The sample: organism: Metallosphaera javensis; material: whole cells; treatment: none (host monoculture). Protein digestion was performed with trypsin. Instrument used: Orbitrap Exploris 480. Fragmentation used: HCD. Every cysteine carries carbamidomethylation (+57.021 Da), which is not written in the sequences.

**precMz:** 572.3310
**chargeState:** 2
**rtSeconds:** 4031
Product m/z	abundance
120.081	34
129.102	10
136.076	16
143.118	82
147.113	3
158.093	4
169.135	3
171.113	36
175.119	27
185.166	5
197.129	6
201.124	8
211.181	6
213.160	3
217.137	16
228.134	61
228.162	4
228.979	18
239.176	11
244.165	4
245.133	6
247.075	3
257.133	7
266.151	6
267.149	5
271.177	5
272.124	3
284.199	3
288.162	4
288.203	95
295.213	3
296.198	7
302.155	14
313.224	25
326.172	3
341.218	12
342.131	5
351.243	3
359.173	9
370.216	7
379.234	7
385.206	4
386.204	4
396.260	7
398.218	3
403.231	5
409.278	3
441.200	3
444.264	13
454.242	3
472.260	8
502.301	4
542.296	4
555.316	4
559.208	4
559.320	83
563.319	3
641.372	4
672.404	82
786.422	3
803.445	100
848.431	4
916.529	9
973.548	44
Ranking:
  GLGLMIGVDLR | very strong, 99%
Modifications: none | Precursor mass error: -0.6 ppm | Backbone bonds with an ion: 9 of 10 | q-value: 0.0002
Fragment annotation: y7 803.445 | y2 288.203 | y5 559.320 | a2 143.118 | y6 672.404 | b3 228.134 | y9 973.548 | b2 171.113 | y1 175.119 | a4 313.224 | int. LM-CO 217.137 | int. GLM 302.155 | a5 444.264 | b4 341.218 | y8 916.529 | b5 472.260 | int. LM 245.133 | y3 403.231 | y2-NH3 271.177 | y1-NH3 158.093 | y4 502.301 | int. IGVD 385.206 | y3-NH3 386.204 | y5-NH3 542.296 | int. LGL 284.199 | int. GVD 272.124 | y7-NH3 786.422